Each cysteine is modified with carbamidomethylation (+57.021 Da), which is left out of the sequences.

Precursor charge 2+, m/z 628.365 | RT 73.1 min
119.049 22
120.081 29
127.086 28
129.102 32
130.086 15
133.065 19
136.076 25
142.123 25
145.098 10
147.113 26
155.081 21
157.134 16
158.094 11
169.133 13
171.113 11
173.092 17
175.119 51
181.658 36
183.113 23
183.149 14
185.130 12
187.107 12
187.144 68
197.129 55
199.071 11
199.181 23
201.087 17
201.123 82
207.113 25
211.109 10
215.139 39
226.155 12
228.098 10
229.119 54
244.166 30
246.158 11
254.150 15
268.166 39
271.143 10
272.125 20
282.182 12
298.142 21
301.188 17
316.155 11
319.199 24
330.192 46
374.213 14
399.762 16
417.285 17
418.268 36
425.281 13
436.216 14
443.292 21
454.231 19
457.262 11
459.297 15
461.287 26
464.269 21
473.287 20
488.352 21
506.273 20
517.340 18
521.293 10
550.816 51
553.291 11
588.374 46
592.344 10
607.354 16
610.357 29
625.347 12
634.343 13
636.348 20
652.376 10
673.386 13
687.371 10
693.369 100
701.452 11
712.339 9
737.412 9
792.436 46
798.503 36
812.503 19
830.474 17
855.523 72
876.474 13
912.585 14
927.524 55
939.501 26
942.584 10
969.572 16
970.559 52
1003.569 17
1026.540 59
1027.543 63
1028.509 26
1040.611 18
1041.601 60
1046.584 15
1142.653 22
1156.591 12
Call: ITAN(+0.98)GPLAVVATK (confidence 0.99)
Elemental formula: C56H98N14O18
Bond coverage: 11 of 12
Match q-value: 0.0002
Source protein: Enoyl-CoA hydratase EchA19 (echA1, P96404)
Protein's organism: Mycobacterium tuberculosis
Assigned peaks:
y1	147.113
y3	319.199
y4	418.268
y5	517.340
y6	588.374
y7	701.452
y8	798.503
y8^2	399.762
y9	855.523
y10	970.559
y11	1041.601
y11^2	521.293
y12	1142.653
b2	215.139
y1-18	129.102
y1-17	130.086
y3-18	301.188
b2-18	197.129
b3-18	268.166
a2	187.144
internal PLA	282.182

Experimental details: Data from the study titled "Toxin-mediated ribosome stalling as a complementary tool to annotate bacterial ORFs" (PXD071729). organism=Mycobacterium tuberculosis H37Rv. Enzymatic digestion was performed using trypsin. For these measurements the instrument was Orbitrap Eclipse.